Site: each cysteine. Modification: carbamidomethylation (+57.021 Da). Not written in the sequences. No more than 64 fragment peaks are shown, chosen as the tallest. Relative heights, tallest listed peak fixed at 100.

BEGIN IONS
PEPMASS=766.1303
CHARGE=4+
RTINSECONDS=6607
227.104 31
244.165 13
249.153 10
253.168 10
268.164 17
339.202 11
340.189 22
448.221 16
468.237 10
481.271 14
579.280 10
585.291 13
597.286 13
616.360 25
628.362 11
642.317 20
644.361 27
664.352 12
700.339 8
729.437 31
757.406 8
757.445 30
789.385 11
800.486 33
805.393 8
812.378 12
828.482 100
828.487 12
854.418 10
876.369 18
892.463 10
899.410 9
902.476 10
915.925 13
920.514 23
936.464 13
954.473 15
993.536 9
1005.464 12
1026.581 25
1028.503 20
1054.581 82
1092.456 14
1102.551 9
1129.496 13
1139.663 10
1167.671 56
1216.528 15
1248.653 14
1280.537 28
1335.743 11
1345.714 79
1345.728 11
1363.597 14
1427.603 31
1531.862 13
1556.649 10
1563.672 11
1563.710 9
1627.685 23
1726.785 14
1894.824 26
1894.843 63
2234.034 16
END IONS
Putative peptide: IRPNYLAPELPAVAEFSTSESM[+15.9949]GHSADR, probability 90%
Modified residues: oxidation on M22; Molecular formula: C132H205N37O45S; Monoisotopic mass: 3060.4611 Da; Intensity explained: 53%; Backbone bonds with an ion: 12 of 27; From protein: Trifunctional enzyme subunit beta, mitochondrial (hadhb.S, Q7ZTL0); Taxon: Xenopus laevis; Neutral mass: 3060.492 Da; Order not fixed by the main ion series: I1-Y5, P8-E9, P11-V13, S17-T18, S19-E20, S21-H24, S25-R28
Identified fragments: 253.168 b2-NH3, 340.189 internal PEL, 448.221 y4, 616.360 a5, 644.361 b5, 757.445 b6, 800.486 a7, 812.378 y8-CH4SO, 828.482 b7, 876.369 y8, 1026.581 a9, 1054.581 b9, 1092.456 y10, 1129.496 y11-CH4SO, 1167.671 b10, 1216.528 y12-CH4SO, 1280.537 y12, 1363.597 y13-CH4SO, 1427.603 y13, 1556.649 y14, 1627.685 y15, 1894.843 y18, 2234.034 y21

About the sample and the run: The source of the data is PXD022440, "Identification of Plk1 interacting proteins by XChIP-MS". The material is from Xenopus laevis. The sample: material: chromatin immunoprecipitate from sperm nuclei replicated in egg extract; extract: formaldehyde cross-linked chromatin immunoprecipitation, in-gel tryptic digest. Proteins were cut into peptides with trypsin. Data were collected on TripleTOF 4600.